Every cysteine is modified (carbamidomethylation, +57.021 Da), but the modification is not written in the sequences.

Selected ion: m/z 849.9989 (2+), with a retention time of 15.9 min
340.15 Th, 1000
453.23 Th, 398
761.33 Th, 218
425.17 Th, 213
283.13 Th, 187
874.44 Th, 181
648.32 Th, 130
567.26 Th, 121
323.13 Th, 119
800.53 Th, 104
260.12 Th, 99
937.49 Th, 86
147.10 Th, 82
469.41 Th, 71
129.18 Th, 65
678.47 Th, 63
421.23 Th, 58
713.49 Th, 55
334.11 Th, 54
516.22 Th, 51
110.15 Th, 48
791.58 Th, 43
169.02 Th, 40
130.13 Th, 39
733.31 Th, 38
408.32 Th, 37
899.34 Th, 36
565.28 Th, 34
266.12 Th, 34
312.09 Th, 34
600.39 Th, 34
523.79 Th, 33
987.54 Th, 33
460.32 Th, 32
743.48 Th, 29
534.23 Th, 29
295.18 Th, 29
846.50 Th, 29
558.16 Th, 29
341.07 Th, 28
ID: [Gln->pyro-Glu]-QNGGLIPVHSLNLLLK - 0.99
Formula: C78H131N21O21; Precursor mass error: +0.2 ppm; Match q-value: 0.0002; Measured neutral mass: 1697.983 Da; Stretches of unproven order: Q1-G3, P7-V8, N12-L14
Peak assignments:
147.10 y1
260.12 y2
600.39 y5
713.49 y6
800.53 y7
937.49 y8
567.26 y10^2+
283.13 b3
340.15 b4
453.23 b5
899.34 b9
129.18 y1-18
460.32 y8-18^2+
266.12 b3-17
323.13 b4-17
312.09 a4
425.17 a5
110.15 imm(H)

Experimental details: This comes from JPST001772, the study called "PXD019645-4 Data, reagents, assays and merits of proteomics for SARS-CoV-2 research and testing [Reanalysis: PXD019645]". Proteolysis was carried out with trypsin. Acquisition instrument: Orbitrap Fusion Lumos. The fragment scans are low resolution (about ±0.5 m/z).